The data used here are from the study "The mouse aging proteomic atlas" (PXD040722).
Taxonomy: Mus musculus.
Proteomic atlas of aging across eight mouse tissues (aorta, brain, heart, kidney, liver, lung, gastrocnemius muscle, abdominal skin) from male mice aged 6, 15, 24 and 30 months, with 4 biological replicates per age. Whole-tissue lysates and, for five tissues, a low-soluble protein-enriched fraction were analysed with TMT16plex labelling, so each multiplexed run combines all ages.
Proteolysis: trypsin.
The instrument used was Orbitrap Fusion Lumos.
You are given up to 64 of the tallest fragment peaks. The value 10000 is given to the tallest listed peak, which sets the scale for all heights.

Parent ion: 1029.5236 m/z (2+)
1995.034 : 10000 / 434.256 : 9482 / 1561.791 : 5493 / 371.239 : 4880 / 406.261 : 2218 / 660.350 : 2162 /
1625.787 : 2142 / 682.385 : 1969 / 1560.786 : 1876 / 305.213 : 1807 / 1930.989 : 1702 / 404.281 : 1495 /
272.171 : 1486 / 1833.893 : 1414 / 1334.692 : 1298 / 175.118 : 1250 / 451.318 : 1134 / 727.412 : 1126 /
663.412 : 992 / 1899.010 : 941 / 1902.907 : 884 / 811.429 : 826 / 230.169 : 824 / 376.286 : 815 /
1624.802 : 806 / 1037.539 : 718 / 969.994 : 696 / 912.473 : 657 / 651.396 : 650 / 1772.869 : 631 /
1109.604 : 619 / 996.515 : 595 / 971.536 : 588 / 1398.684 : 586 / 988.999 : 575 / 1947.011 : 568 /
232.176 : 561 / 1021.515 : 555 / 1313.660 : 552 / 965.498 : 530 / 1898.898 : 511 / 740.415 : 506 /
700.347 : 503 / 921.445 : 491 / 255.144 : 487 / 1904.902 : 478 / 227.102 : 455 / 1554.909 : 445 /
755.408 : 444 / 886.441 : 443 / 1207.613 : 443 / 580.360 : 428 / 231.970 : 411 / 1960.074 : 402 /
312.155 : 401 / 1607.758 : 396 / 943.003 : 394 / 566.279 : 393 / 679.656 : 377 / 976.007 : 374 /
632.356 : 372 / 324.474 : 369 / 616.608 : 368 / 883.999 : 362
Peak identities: y1 +R (175.118); y2 +P (272.171); y3 +V (371.239); y6 +PVD (682.385); y7 +E (811.429); y8 +T (912.473); y12 (1398.684); y14 +PE (1624.802); b1 +[TMTpro]-E (434.256); b3 +PE (660.350); b5 +PE (886.441); y2-NH3 (255.144); y12-CH4SO (1334.692); y14-CH4SO (1560.786); y14-NH3 (1607.758); a1 (406.261); a3 (632.356); PVD internal (312.155); PEPEI internal (566.279); cleaved tag (305.213)
ID: [TMTpro]-EPEPEIM[Oxidation]TEPVDVPR
Chance of being right: 99%
Elemental formula: C83[13C]7H145N19[15N]2O31S; Precursor error: +0.7 ppm; Share of listed intensity explained: 43%; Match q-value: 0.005; From protein: Ankyrin repeat domain-containing protein 1 (Ankrd1, Q9CR42); Protein's organism: Mus musculus; Precursor neutral mass: 2057.033 Da